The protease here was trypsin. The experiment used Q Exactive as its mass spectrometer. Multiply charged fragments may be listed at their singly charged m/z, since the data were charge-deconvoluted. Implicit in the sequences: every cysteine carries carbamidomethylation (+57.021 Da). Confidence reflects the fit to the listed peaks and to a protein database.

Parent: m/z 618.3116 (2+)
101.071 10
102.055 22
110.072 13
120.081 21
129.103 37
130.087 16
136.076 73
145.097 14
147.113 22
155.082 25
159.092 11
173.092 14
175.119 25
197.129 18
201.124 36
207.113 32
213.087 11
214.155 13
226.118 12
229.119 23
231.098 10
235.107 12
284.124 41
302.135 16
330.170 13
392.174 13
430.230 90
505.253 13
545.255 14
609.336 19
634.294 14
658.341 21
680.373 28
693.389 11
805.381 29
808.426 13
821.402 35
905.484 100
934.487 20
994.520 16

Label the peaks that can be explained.
y(1) +K: 147.113
y(4) +PAD: 430.230
y(5) +D: 545.255
y(6) +L: 658.341
y(7) +Y: 821.402
y(8) +L: 934.487
b(2) +AT: 173.092
b(3) +E: 302.135
y(1)-H2O: 129.103
y(1)-NH3: 130.087
b(2)-H2O: 155.082
b(3)-H2O: 284.124
a(2): 145.097
LD-CO internal: 201.124
DP internal: 213.087
LD internal: 229.119
TE internal: 231.098
immonium E: 102.055
immonium Y: 136.076

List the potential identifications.
ATELYLDPADK
Match confidence: 0.99

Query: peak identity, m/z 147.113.
m/z 147.113 corresponds to y(1), i.e. the last residue (K), charge 1+.

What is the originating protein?
Acetyl-CoA carboxylase, putative (Tb08.10K10.720, Q57YR7), residues 1474 to 1484.

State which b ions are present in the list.
b2 and b3.